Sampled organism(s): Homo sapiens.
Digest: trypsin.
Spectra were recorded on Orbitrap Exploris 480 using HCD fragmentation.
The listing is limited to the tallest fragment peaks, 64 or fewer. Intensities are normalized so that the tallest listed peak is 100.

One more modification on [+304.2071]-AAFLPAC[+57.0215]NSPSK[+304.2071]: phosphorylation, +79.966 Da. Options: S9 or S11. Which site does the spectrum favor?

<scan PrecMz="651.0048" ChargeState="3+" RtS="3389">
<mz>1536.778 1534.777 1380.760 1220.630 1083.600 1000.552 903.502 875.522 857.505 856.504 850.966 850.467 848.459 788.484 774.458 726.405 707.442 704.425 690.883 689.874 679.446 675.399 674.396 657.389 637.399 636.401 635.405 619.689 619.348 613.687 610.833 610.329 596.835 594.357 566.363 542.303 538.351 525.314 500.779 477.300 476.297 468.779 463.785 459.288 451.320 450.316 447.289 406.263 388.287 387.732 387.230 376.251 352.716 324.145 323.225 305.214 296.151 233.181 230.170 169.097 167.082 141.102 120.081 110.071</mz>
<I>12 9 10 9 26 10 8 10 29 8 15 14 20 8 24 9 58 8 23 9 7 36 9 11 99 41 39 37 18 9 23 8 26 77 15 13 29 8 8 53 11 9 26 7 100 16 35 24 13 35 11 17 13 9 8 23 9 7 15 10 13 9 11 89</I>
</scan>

The location is S9: [+304.2071]-AAFLPAC[+57.0215]NS[+79.9663]PSK[+304.2071]. Ion(s) y(2) at 538.351 and y(3) at 635.405: match for S9, no match for S11.

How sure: 0.99
What each peak is: [(120.081, "F immonium"), (305.214, "whole tag"), (352.716, "y(4)-98^2"), (376.251, "b(1)"), (447.289, "b(2)"), (451.320, "y(1)"), (538.351, "y(2)"), (566.363, "a(3)"), (594.357, "b(3)"), (635.405, "y(3)"), (679.446, "a(4)"), (704.425, "y(4)-98"), (707.442, "b(4)")]